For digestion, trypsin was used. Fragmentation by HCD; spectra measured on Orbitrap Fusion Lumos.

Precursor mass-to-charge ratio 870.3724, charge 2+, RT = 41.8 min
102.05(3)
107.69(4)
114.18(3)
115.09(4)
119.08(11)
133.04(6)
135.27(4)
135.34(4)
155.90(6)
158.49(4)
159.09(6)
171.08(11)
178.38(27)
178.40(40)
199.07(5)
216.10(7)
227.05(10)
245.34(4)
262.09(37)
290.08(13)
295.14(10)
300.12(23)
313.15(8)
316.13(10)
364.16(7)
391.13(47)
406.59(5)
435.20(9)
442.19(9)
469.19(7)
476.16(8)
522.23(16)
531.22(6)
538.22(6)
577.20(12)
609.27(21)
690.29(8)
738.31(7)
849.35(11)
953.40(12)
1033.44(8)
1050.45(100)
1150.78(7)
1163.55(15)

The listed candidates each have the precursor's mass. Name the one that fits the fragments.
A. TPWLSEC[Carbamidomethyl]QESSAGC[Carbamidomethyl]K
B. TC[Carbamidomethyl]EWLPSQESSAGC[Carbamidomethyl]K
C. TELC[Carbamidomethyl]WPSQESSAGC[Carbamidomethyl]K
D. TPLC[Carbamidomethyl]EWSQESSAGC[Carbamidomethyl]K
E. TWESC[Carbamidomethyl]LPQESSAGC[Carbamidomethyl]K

TC[Carbamidomethyl]EWLPSQESSAGC[Carbamidomethyl]K, choice B. Ion types: b and y; matched: 5 for A, 12 for B, 8 for C, 6 for D and 5 for E.

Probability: 99%
Fragment annotation:
1050.45 → y10+
391.13 → b3+
262.09 → b2+
609.27 → y6+
522.23 → y5+
1163.55 → y11+
290.08 → C[Carbamidomethyl]E internal
953.40 → y9+
577.20 → b4+
849.35 → y8-NH3+
295.14 → PSQ-H2O internal
316.13 → EW internal
435.20 → y4+
313.15 → PSQ internal
690.29 → b5+
476.16 → C[Carbamidomethyl]EW internal
738.31 → y7+
216.10 → SQ internal
364.16 → y3+
159.09 → immonium W
133.04 → immonium C(cam)
102.05 → immonium E